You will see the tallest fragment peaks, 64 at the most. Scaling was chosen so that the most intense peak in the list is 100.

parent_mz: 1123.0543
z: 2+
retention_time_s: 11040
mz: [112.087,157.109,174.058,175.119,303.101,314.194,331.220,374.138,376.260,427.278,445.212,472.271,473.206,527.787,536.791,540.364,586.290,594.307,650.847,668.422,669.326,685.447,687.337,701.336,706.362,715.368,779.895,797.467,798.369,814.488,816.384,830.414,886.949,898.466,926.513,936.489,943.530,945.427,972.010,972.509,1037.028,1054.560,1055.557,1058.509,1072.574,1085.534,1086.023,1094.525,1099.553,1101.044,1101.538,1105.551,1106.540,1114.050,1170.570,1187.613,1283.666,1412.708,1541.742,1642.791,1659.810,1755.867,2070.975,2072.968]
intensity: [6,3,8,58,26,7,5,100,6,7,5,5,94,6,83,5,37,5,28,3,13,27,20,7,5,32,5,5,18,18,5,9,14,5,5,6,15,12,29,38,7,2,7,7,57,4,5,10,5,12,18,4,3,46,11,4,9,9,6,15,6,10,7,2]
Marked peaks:
112.087	imm R-NH3
157.109	y_1-H2O+
174.058	b_1+
175.119	y_1+
303.101	b_2+
314.194	y_2-NH3+
331.220	y_2+
374.138	b_3+
427.278	y_3-NH3+
445.212	a_4+
473.206	b_4+
540.364	y_4-NH3+
586.290	b_5+
594.307	y_9++
650.847	y_10++
668.422	y_5-NH3+
669.326	b_6-H2O+
685.447	y_5+
687.337	b_6+
706.362	y_11-H2O++
715.368	y_11++
779.895	y_12++
797.467	y_6-NH3+
798.369	b_7-H2O+
814.488	y_6+
816.384	b_7+
830.414	y_13++
886.949	y_14++
926.513	y_7-NH3+
936.489	y_15++
943.530	y_7+
945.427	b_8+
972.010	y_16++
972.509	y_16++ isotope
1054.560	y_8-H2O+
1055.557	y_8-NH3+
1058.509	b_9+
1072.574	y_8+
1114.050	precursor-H2O++
1170.570	y_9-NH3+
1187.613	y_9+
1283.666	y_10-NH3+
1412.708	y_11-NH3+
1541.742	y_12-NH3+
1642.791	y_13-NH3+
1659.810	y_13+
1755.867	y_14-NH3+
2070.975	b_17+
Candidate: (ac)-MEAVLTEELDEEEQLLRR 99%
Modified residues: acetylation on the N-terminus
Molecular formula: C94H157N25O36S
Monoisotopic mass: 2244.0944 Da
Precursor mass error: -0.1 ppm
Explained intensity: 83%
From protein: Deubiquitinase OTUD6B (OTUD6B, Q8N6M0)
Position in protein: 1-18

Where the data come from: The sample was prepared from Homo sapiens. Sample details: strain: K562; material: cytoplasmic fraction; extract: total protein; method: nanoLC-MS/MS Q Exactive Plus, data-dependent. enzyme=trypsin. The spectra were recorded with HCD fragmentation.